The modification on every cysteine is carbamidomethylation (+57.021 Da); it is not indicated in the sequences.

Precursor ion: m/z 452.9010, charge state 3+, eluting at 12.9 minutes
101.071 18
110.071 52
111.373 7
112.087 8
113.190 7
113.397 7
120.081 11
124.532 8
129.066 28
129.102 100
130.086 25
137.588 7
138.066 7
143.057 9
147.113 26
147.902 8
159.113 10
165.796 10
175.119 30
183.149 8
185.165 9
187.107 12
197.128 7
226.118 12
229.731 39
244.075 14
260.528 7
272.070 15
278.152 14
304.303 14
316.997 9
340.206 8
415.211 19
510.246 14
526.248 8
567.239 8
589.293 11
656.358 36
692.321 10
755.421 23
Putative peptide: QCANKVLQHMK
Reliability: near certain
Other possibilities: none found
Molecular formula: C56H97N19O16S2; Share of listed intensity explained: 52%; Bonds covered: 5 of 10; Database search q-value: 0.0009; Protein: Leucine-rich repeat-containing protein 59 (LRRC59, Q96AG4); Organism: Homo sapiens; Measured neutral mass: 1355.681 Da
Fragment ions: 147.113: y1; 278.152: y2; 415.211: y3; 656.358: y5; 755.421: y6; 129.102: y1-18; 130.086: y1-17; 526.248: y4-17; 272.070: b2-17; 101.071: a1; 510.246: int LQHM; 110.071: imm. H

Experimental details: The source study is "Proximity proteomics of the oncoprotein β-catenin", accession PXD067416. Sample species: Homo sapiens. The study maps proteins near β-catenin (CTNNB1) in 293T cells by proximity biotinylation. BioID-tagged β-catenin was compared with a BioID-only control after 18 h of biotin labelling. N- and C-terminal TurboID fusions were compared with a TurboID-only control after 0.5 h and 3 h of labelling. Sample details: strain: HEK293T; material: cells, streptavidin pull-down of biotinylated proteins; treatment: biotin; dose: 500 µM biotin; time: 3 h biotin labelling; medium: DMEM with 10% fetal bovine serum. The digestion used trypsin. MS instrument: LTQ Orbitrap Velos | fragmentation: HCD.